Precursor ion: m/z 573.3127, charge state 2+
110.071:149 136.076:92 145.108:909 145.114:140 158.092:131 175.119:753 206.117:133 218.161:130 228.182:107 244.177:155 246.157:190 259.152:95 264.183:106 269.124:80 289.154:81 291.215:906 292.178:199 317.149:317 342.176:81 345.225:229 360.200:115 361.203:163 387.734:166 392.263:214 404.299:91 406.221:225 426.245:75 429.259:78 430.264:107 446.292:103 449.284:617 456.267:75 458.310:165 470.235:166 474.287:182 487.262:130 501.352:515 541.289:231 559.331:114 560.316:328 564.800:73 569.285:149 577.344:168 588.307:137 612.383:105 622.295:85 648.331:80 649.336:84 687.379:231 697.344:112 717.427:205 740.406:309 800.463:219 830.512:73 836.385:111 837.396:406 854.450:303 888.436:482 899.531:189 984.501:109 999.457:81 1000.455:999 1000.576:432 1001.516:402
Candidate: (itraq4)-FNYQGTK(itraq4)
Est. probability: 0.99
Competing matches: none
Molecular formula: C47[13C]6H80N12[15N]2O14
Monoisotopic mass: 1144.6120 Da
Mass error: -1.0 ppm
Organism: Mus musculus
Measured neutral mass: 1144.611 Da
Labelled peaks: 136.076 imm. Y, 145.108 tag ion, 264.183 a1, 291.215 y1, 292.178 b1, 392.263 y2, 406.221 b2, 449.284 y3, 541.289 a3, 559.331 y4-H2O, 560.316 y4-NH3, 564.800 p-NH3(2+), 569.285 b3, 577.344 y4, 697.344 b4, 740.406 y5, 837.396 b6-H2O, 854.450 y6

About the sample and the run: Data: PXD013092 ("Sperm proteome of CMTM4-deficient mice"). Source organism: Mus musculus. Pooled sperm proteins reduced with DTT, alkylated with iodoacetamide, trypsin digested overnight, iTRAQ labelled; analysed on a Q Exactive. Sample conditions: material: sperm; itraq mix: Cmtm4 knockout and wild type. The digesting enzyme was trypsin. MS/MS acquired on Q Exactive.